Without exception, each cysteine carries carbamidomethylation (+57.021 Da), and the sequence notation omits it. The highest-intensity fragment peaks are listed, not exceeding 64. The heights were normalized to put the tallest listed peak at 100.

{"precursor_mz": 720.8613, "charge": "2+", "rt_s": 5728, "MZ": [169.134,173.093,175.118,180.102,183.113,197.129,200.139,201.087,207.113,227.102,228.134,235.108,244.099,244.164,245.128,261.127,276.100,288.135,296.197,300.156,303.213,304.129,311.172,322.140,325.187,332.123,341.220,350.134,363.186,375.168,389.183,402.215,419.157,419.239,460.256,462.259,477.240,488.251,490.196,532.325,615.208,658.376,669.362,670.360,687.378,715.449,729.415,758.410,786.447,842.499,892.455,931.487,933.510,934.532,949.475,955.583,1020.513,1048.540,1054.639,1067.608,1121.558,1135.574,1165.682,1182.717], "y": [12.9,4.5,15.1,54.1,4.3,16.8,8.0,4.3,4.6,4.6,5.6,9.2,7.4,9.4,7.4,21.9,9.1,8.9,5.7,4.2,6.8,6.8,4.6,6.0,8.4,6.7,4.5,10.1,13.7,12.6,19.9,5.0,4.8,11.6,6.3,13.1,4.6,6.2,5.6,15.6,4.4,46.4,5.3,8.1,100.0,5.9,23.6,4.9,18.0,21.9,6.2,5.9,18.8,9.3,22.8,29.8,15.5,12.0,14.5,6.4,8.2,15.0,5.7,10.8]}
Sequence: ASFSDFVPLSQSR (0.99)
Modified residues: none
Molecular formula: C64H97N17O21
Calculated monoisotopic mass: 1439.7045 Da
Matched intensity: 30%
Protein: Ferric alcaligin E (aleB, Q1LPC2)
Species: Cupriavidus metallidurans
Neutral mass: 1439.708 Da
Stretches of unproven order: A1-F3, P8-L9, S10-S12
Interpreted peaks:
mz,ion
175.118,y1
288.135,b3-H2O
304.129,int(SFS-H2O)
322.140,int(SFS)
332.123,int(FSD-H2O)
350.134,int(FSD)
375.168,b4-H2O
477.240,y4
490.196,b5-H2O
669.362,y6-H2O
687.378,y6
786.447,y7
933.510,y8
1048.540,y9
1135.574,y10

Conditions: The sample comes from Cupriavidus metallidurans CH34. Recorded for this sample: medium: Tris-buffered mineral salt medium with sodium gluconate. Protein digestion was performed with trypsin. For these measurements the instrument was Orbitrap Exploris 480 and fragmentation was done by HCD.